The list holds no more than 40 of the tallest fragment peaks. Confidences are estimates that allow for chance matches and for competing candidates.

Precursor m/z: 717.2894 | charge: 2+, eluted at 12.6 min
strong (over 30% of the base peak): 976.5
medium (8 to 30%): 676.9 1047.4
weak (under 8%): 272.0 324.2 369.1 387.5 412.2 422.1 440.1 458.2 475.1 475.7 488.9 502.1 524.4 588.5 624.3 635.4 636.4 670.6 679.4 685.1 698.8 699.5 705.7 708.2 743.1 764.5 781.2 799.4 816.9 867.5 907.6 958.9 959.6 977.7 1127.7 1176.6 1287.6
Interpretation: EGAEAPDEC[+57.0215]PAC[+57.0215]K, 99%
Formula: C56H88N16O24S2 | Calculated monoisotopic mass: 1432.5599 Da | Precursor error: +3.0 ppm | Matched intensity: 67% | Backbone bonds with an ion: 7 of 12 | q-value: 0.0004 | Species: Acetobacterium wieringae | Observed mass: 1432.564 Da | Specificity: one end was not made by the enzyme | Residues the ladder does not order: E1-A3, P6-D7, P10-A11, C12-K13
Annotated peaks:
369.1,b4-18
475.1,y4
488.9,y8^2
524.4,y9^2
635.4,y5
636.4,y5 M+1
764.5,y6
799.4,b8
976.5,y8
1047.4,y9
1127.7,b11
1176.6,y10

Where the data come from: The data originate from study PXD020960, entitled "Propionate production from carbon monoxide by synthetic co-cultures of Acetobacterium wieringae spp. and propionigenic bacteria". The study's record names Acetobacterium wieringae and Anaerotignum neopropionicum DSM 3847. Cell pellets lysed in SDS buffer with sonication; 60 µg protein run shortly on SDS-PAGE, lane cut into four slices, reduced, alkylated, in-gel trypsin digested, C18 cleanup; nanoLC C18 reversed phase, LTQ-Orbitrap XL positive mode, data-dependent CID MS/MS, label-free quantitation. Recorded for this sample: strain: Acetobacterium wieringae strain JM + Anaerotignum neopropionicum DSM 3847; material: cell pellet; treatment: carbon monoxide with 20 mM acetate; medium: basal medium with 1 mM formate, 0.1 g/L yeast extract, 20 mM acetate, CO/N2/CO2 (50:30:20) headspace; time: day 15; extract: SDS lysate, in-gel trypsin digest; fraction: gel slice 3. The protease here was trypsin. Fragmented using CID. Fragment tolerance: 0.5 m/z.